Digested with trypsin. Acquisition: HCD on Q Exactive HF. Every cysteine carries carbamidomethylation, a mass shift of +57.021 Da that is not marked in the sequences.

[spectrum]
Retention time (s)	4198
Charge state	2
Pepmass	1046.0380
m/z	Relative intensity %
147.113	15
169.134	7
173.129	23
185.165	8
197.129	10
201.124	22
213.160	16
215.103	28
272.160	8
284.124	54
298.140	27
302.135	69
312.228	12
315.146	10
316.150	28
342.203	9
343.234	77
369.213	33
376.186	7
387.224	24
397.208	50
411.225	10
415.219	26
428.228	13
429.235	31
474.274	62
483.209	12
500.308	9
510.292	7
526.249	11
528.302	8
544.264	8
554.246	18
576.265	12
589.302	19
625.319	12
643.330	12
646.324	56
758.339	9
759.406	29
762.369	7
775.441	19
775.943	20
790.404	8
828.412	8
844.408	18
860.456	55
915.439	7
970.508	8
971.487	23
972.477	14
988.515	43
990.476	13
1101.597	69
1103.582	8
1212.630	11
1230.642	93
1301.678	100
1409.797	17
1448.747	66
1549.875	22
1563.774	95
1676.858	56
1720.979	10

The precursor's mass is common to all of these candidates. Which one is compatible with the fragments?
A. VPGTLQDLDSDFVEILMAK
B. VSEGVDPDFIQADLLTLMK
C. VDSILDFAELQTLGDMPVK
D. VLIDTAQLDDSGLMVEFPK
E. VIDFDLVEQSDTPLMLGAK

Option: C; peptide: VDSILDFAELQTLGDMPVK. Matched b and y ion counts: 2 for A, 2 for B, 21 for C, 2 for D and 2 for E.

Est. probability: 99%
Ions assigned: y(1) +K (147.113) | y(3) +PV (343.234) | y(4) +M (474.274) | y(5) +D (589.302) | y(6) +G (646.324) | y(7) +L (759.406) | y(8) +T (860.456) | y(9) +Q (988.515) | y(10) +L (1101.597) | y(11) +E (1230.642) | y(12) +A (1301.678) | y(13) +F (1448.747) | y(14) +D (1563.774) | y(15) +L (1676.858) | b(2) +VD (215.103) | b(3) +S (302.135) | b(4) +I (415.219) | b(5) +L (528.302) | b(6) +D (643.330) | b(7) +F (790.404) | b(9) +AE (990.476) | y(9)-H2O (970.508) | y(9)-NH3 (971.487) | y(11)-H2O (1212.630) | b(3)-H2O (284.124) | b(4)-H2O (397.208) | b(5)-H2O (510.292) | b(6)-H2O (625.319) | a(4) (387.224) | a(5) (500.308) | internal PV-CO (169.134) | internal SI-CO (173.129) | internal PV (197.129) | internal SI (201.124) | internal TLG (272.160) | internal DSI-H2O (298.140) | internal DSI (316.150) | internal ILD (342.203) | internal LDF (376.186) | internal DSIL (429.235)